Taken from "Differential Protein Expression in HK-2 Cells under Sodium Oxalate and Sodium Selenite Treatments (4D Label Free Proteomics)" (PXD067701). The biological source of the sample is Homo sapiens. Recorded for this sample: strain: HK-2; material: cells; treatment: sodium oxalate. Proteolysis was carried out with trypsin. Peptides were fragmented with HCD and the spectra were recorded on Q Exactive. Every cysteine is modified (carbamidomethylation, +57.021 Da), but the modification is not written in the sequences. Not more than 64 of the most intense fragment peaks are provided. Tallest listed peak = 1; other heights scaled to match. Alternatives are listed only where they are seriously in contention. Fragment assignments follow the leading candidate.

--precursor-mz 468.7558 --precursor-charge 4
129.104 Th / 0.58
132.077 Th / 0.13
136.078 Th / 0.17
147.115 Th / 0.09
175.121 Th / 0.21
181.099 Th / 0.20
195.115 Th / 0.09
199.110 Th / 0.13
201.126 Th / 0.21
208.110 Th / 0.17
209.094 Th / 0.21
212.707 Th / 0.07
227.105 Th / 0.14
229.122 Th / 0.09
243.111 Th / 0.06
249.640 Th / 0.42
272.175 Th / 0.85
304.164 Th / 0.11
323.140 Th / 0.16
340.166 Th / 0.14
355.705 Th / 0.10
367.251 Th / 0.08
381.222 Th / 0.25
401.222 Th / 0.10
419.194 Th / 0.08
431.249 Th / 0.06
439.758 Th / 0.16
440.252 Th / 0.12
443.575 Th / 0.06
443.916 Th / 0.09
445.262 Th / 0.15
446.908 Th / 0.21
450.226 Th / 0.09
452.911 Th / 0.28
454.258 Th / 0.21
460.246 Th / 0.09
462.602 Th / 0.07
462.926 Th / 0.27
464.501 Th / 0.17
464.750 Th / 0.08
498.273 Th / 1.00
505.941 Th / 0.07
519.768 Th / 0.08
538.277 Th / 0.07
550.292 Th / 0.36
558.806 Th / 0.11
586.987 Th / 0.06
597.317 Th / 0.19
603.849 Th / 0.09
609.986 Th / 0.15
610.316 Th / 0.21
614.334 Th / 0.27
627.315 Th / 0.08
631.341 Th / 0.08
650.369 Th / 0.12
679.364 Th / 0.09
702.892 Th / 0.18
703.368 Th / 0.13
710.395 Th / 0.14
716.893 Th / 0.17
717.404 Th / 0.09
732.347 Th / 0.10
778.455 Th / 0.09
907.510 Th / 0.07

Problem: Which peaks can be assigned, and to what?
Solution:
| m/z | ion |
|---|---|
| 175.121 | y(1) |
| 208.110 | b(2)-H2O |
| 209.094 | b(2)-NH3 |
| 249.640 | y(4)++ |
| 272.175 | y(2) |
| 323.140 | b(3)-NH3 |
| 340.166 | b(3) |
| 367.251 | int. PLR |
| 401.222 | y(3) |
| 464.501 | precursor-NH3++++ |
| 464.750 | precursor-NH3++++ 13C |
| 498.273 | y(4) |
| 519.768 | y(9)++ |
| 550.292 | b(10)-H2O++ |
| 627.315 | y(5) |
| 650.369 | int. PLRPAD |
| 702.892 | y(12)++ |

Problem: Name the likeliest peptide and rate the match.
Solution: QPNQPLRPADKEPEPR
Confidence in the match: very strong

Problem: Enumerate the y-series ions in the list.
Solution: y1, y2, y3, y4, y5, y9 and y12.

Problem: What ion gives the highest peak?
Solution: The signal at m/z 498.273 is annotated y(4): the last 4 residues (PEPR), charge 1+.

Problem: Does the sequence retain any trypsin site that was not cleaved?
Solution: 1, on the C-terminal side of K11.